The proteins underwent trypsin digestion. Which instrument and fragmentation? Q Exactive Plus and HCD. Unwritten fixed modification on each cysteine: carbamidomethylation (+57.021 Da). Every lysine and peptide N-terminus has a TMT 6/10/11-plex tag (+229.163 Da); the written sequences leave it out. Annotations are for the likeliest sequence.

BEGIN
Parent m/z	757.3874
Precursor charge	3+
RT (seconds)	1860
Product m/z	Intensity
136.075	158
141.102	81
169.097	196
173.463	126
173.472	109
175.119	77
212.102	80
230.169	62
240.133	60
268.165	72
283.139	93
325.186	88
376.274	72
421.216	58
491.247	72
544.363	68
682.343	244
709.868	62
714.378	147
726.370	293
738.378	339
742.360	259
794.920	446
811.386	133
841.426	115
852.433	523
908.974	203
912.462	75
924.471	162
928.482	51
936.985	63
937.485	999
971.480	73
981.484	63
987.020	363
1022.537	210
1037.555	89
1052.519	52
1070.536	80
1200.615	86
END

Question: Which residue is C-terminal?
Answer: Arginine (R)

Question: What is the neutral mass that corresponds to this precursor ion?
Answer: 2269.140 Da, where the mass equals 3 times (m/z − 1.00728).

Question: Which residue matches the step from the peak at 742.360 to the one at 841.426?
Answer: The gap is 99.066, which matches valine (V), residue mass 99.068.

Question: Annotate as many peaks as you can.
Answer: 136.08 is imm Y, 175.12 is y1, 230.17 is tag ion, 682.34 is y5, 742.36 is b4, 811.39 is y6, 841.43 is b5, 912.46 is b6, 924.47 is y7, 981.48 is b7-H2O, 1037.56 is y8, 1052.52 is b8-H2O, 1070.54 is b8, 1200.62 is y9

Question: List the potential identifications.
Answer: DYSFVASAYLLEPCHLR
Reliability: 99%

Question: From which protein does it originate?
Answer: Indoleamine 2,3-dioxygenase-like protein (CTHT_0051700, G0SDG5, Chaetomium thermophilum), residues 104 to 120.

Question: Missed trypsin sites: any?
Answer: No.

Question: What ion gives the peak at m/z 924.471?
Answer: That's y7 at m/z 924.471, in other words the last 7 residues (LEPCHLR), charge 1+.

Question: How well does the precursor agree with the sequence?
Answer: The theoretical value, m/z 757.3874, yields a relative error of 0.0 ppm.